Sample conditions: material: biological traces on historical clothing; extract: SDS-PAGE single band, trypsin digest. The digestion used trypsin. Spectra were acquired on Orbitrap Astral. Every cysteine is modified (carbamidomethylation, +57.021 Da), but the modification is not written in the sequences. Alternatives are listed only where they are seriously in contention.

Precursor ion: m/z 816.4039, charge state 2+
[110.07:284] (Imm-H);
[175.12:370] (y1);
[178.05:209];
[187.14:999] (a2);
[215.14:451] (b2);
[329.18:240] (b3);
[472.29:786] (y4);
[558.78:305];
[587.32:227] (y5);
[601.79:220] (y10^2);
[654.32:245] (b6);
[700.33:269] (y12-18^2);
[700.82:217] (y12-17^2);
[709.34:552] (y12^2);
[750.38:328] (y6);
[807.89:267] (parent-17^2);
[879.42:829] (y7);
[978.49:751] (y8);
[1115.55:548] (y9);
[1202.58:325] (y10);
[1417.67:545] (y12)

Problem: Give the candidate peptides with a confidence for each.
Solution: TINTSHVEYDSPIR
Chance of being right: 99%
Also possible: -